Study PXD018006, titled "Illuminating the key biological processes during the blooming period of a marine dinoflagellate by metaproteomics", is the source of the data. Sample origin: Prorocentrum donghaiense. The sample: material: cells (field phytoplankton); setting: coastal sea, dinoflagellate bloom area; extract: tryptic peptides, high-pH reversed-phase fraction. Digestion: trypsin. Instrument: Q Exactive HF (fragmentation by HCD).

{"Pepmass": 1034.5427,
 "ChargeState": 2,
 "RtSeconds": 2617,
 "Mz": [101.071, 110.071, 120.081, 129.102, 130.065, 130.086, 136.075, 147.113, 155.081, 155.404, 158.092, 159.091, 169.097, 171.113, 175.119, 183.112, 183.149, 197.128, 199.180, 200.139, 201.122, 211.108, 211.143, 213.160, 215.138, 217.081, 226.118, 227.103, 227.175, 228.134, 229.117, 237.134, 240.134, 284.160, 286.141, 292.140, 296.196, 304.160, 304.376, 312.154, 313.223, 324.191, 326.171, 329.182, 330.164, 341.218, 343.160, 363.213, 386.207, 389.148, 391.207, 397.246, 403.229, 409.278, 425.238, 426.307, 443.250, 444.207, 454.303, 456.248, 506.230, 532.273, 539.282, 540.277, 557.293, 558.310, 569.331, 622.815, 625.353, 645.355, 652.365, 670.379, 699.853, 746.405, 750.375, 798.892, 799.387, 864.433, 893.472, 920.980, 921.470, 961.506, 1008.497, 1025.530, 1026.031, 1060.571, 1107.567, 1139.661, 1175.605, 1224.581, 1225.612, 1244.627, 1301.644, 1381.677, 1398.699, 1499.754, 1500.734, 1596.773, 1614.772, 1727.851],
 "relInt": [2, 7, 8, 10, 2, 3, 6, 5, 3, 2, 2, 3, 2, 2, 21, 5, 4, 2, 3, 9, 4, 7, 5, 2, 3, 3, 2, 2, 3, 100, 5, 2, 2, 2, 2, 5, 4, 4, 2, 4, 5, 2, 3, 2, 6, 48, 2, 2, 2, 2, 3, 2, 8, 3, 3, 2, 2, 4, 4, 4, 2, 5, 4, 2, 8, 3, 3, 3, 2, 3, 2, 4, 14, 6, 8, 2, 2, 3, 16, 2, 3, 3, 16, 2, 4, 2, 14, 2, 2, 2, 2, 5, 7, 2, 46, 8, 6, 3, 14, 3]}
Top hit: LNLIDTPGHVDFTIEVER, 0.99
Modifications: none; Error: +3.5 ppm; Explained intensity: 79%; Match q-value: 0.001; Protein match: Elongation factor G, mitochondrial (PCOR1329_LOCUS65505, A0ABN9WAH8); Order not shown by the fragments: L1-N2
Interpreted peaks:
175.119 → y1
304.160 → y2
403.229 → y3
532.273 → y4
645.355 → y5
746.405 → y6
893.472 → y7
1008.497 → y8
1107.567 → y9
1244.627 → y10
622.815 → y10++
1301.644 → y11
1398.699 → y12
699.853 → y12++
1499.754 → y13
750.375 → y13++
1614.772 → y14
1727.851 → y15
864.433 → y15++
920.980 → y16++
228.134 → b2
341.218 → b3
454.303 → b4
569.331 → b5
670.379 → b6
961.506 → b9
1060.571 → b10
1175.605 → b11
158.092 → y1-NH3
386.207 → y3-NH3
1381.677 → y12-NH3
1596.773 → y14-H2O
798.892 → y14-H2O++
211.108 → b2-NH3
324.191 → b3-NH3
652.365 → b6-H2O
200.139 → a2
313.223 → a3
426.307 → a4
1025.530 → p-H2O++
1026.031 → p-NH3++
155.081 → internal PG
197.128 → internal TI-H2O
199.180 → internal LI-CO
201.122 → internal ID-CO
215.138 → internal TI
217.081 → internal DT
227.175 → internal LI
229.117 → internal ID
237.134 → internal HV
292.140 → internal PGH
312.154 → internal IDT-H2O
330.164 → internal IDT
391.207 → internal PGHV
443.250 → internal LIDT
456.248 → internal NLID
110.071 → Imm-H
120.081 → Imm-F
799.387 → y14-H2O++ M+1